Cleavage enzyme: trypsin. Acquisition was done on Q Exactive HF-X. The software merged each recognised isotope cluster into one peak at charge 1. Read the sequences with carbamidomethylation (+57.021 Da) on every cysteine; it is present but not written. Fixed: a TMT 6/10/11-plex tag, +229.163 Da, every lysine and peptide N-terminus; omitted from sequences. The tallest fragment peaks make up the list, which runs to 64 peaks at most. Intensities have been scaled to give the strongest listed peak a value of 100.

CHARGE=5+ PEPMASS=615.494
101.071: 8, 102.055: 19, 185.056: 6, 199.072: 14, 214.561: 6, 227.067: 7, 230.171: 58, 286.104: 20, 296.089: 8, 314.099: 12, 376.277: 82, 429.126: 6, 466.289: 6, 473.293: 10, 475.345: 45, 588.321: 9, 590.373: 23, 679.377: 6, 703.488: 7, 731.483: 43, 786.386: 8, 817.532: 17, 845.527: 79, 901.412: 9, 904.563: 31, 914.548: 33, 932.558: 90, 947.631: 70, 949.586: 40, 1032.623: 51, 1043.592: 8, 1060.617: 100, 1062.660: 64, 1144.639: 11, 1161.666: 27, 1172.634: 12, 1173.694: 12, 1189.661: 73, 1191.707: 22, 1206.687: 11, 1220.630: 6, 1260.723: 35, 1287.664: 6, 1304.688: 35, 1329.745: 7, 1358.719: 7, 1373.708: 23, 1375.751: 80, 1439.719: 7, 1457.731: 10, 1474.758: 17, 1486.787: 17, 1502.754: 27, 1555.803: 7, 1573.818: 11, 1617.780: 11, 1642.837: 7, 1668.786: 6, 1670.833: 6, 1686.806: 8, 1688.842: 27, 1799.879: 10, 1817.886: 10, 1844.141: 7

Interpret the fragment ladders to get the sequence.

In neutral form, the 5+ precursor at m/z 615.494 has a mass of 3072.434 Da.

y ions in order from the C-terminus, measured from water plus a proton (19.018):
y1 376.277: +357.259 = K(+229.16)
y2 475.345: +99.068 = V
y3 590.373: +115.028 = D
y4 947.631: +357.258 = K(+229.16)
y5 1062.660: +115.029 = D
y6 1191.707: +129.047 = E
Taking the last y ion from MH+ leaves 1881.73 = a gap (residues unknown)

Stepping through the b ions from the N-terminus, beginning from a proton (1.007):
b? 731.483: +730.476 = a gap (residues unknown)
b? 845.527: +114.044 = N
b? 932.558: +87.031 = S
b? 1060.617: +128.059 = Q
b? 1189.661: +129.044 = E
b? 1304.688: +115.027 = D

Between the cleavages of b 1304.688 and y 1191.707, by the precursor mass: 578.05 = a gap (residues unknown)

The steps fix (730.476 Da)NSQED(578.05 Da)EDKDVK, where a mass stands for residues that they leave open.

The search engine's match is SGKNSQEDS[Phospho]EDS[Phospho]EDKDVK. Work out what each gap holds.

The gap of 730.476 is [TMT6plex]-SGK[TMT6plex], calculated 730.474.
The gap of 578.05 is S[Phospho]EDS[Phospho], calculated 578.066.
Whole peptide: calculated 3072.435 Da, measured 3072.434.

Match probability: 99%
Marked peaks:
101.071: imm. Q
102.055: imm. E
230.171: tag ion
376.277: y1
473.293: DK internal
475.345: y2
588.321: DKD internal
590.373: y3
703.488: a3
731.483: b3
817.532: a4
845.527: b4
904.563: a5
914.548: b5-18
932.558: b5
947.631: y4
1032.623: a6
1043.592: b6-17
1060.617: b6
1062.660: y5
1161.666: a7
1172.634: b7-17
1173.694: y6-18
1189.661: b7
1191.707: y6
1260.723: y7-98
1287.664: b8-17
1304.688: b8
1373.708: b9-98
1375.751: y8-98
1502.754: b10-98
1617.780: b11-98